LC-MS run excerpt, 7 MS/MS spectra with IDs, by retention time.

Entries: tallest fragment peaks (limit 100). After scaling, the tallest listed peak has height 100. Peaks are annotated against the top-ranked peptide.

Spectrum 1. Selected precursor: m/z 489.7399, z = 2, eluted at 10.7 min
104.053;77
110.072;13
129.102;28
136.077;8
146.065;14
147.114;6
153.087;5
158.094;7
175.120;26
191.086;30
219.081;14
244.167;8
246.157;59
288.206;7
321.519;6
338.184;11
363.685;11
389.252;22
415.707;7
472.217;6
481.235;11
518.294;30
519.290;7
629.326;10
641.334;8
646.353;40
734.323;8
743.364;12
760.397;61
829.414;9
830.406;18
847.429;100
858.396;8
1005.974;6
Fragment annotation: 847.429 y7 | 104.053 immonium M | 760.397 y6 | 646.353 y5 | 518.294 y4 | 191.086 a2 | 175.120 y1 | 389.252 y3 | 830.406 y7-NH3 | 219.081 b2 | 743.364 y6-NH3 | 629.326 y5-NH3 | 829.414 y7-H2O | 415.707 y7-NH3 2+ | 288.206 y2 | 158.094 y1-NH3
Candidate: MSNQETLR
Certainty: very high, 99%
Error: +5.3 ppm

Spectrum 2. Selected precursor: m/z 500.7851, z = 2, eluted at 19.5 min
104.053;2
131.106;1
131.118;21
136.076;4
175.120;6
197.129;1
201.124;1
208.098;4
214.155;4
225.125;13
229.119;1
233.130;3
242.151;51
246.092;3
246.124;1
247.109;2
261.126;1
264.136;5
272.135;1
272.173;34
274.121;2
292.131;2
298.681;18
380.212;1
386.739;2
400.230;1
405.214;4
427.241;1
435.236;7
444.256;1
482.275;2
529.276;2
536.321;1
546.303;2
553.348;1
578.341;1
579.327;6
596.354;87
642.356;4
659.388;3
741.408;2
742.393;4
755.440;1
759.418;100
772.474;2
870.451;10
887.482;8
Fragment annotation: 759.418 y6 | 596.354 y5 | 242.151 b2 | 298.681 y5 2+ | 225.125 b2-NH3 | 870.451 y7-NH3 | 887.482 y7 | 579.327 y5-NH3 | 175.120 y1 | 264.136 QY-CO internal | 214.155 a2 | 405.214 b3 | 742.393 y6-NH3 | 136.076 immonium Y | 233.130 YP-CO internal | 292.131 QY internal | 482.275 y4-NH3 | 261.126 YP internal | 380.212 y6 2+
Candidate: IQYPPNIR
Certainty: very high, 99%
Error: +5.5 ppm

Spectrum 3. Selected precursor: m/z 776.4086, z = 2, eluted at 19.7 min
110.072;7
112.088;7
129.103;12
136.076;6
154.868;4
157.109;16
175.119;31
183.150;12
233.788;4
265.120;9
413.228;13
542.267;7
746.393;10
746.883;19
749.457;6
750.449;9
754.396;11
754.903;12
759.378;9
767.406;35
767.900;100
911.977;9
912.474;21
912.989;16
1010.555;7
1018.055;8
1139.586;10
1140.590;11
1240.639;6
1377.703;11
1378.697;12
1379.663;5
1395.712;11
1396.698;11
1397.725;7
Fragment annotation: 767.900 prec-NH3 2+ | 767.406 prec-H2O 2+ | 175.119 y1 | 157.109 y1-H2O | 413.228 y3 | 1378.697 y12-NH3 | 1395.712 y12 | 1140.590 b10 13C | 1377.703 b12 | 1139.586 b10 | 542.267 y4 | 110.072 immonium H | 1010.555 b9 | 112.088 immonium R-NH3 | 1240.639 b11
Candidate: RPAGWLTVEETHR
Certainty: high, 90%
Error: +4.7 ppm

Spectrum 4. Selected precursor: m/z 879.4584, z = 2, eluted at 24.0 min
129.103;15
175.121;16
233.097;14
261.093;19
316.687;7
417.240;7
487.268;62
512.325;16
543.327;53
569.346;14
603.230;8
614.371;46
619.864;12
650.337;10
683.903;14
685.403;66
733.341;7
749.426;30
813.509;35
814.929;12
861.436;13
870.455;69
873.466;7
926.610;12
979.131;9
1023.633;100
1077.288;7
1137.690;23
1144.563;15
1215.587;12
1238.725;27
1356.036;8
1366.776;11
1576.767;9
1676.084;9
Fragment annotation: 1023.633 y10 | 870.455 prec-H2O 2+ | 685.403 y7 | 543.327 y5 | 614.371 y6 | 813.509 y8 | 749.426 y15 2+ | 1238.725 y12 | 1137.690 y11 | 261.093 b2 | 175.121 y1 | 512.325 y10 2+ | 1144.563 b11 | 683.903 y14 2+ | 233.097 a2 | 569.346 y11 2+ | 814.929 y16 2+ | 1215.587 b12 | 619.864 y12 2+ | 1366.776 y14 | 603.230 b6-H2O
Candidate: EMMGATNPLKAAPGTIR
Certainty: very high, 99%
Error: +3.3 ppm

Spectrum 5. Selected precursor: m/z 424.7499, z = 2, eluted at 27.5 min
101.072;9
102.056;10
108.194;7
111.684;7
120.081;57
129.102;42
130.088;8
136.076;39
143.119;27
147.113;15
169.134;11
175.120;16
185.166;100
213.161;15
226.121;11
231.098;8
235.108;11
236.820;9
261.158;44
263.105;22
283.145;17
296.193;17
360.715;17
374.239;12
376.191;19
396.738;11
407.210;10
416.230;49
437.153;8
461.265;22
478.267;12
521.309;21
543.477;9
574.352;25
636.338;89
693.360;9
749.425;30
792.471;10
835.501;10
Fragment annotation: 185.166 a2 | 636.338 y5 | 120.081 immonium F | 416.230 prec-NH3 2+ | 261.158 y2 | 129.102 y1-H2O | 749.425 y6 | 263.105 DF internal | 521.309 y4 | 376.191 IDF internal | 213.161 b2 | 147.113 y1 | 374.239 y3 | 235.108 DF-CO internal | 130.088 y1-NH3
Candidate: VIDFLNK
Certainty: very high, 99%
Error: +5.8 ppm

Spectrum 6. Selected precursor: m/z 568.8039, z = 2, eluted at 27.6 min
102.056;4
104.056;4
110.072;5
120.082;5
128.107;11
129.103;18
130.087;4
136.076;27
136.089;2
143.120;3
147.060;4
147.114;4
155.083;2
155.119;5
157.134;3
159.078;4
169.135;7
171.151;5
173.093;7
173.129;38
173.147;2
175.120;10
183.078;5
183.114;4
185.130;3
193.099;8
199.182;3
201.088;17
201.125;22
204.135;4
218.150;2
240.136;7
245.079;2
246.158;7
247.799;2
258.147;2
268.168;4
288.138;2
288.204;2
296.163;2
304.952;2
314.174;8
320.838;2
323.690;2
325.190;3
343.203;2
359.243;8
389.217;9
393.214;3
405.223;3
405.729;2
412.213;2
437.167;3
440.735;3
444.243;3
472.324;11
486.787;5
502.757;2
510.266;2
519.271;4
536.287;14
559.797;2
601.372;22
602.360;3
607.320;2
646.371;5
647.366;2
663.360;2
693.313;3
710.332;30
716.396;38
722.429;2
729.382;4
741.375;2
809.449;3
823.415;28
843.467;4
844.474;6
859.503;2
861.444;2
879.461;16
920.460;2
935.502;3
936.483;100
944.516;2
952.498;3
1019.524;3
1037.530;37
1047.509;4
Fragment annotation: 936.483 y8 | 716.396 y6 | 173.129 a2 | 1037.530 y9 | 136.076 immonium Y | 601.372 y5 | 201.125 b2 | 879.461 y7 | 472.324 y4 | 175.120 y1 | 359.243 y3 | 240.136 b3-H2O | 246.158 y2 | 519.271 y9 2+ | 183.114 b2-H2O | 159.078 TG internal | 102.056 immonium E | 1019.524 y9-H2O | 437.167 TGYD internal | 157.134 LA-CO internal | 185.130 LA internal | 510.266 y9-H2O 2+ | 861.444 y7-H2O | 245.079 DE internal | 258.147 b3 | 559.797 prec-H2O 2+
Candidate: VTGYDELLAR
Certainty: very high, 99%
Error: +5.2 ppm

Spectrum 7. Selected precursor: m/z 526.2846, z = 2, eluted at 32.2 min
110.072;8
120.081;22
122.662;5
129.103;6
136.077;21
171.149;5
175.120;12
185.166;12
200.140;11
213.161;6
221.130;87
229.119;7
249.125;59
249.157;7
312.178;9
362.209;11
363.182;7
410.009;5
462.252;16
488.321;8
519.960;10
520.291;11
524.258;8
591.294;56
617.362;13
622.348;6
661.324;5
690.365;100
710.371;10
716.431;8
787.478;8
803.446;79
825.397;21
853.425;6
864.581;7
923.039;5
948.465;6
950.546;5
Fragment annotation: 690.365 y6 | 221.130 a2 | 803.446 y7 | 249.125 b2 | 591.294 y5 | 120.081 immonium F | 462.252 y4 | 175.120 y1 | 185.166 IV-CO internal | 362.209 b3 | 229.119 VE internal | 363.182 y3 | 213.161 IV internal
Candidate: TFIVEVMGR
Certainty: very high, 99%
Error: +1.4 ppm

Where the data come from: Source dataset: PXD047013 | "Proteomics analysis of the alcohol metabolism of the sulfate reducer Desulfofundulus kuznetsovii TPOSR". The sample is from Desulfofundulus sp. TPOSR. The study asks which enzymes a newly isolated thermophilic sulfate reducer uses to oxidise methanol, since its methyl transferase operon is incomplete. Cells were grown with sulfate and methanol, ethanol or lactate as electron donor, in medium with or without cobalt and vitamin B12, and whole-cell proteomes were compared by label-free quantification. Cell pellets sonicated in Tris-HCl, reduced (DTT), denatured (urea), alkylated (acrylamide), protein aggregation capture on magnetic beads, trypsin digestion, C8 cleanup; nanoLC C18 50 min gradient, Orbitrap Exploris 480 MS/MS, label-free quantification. Sample details: strain: TPOSR (DSM 110707); genome: GCF_011393055.1; material: cells; treatment: lactate (20 mM) as electron donor; time: mid-exponential phase. Proteins were digested with trypsin. The spectra come from Orbitrap Exploris 480, and fragmentation was by HCD.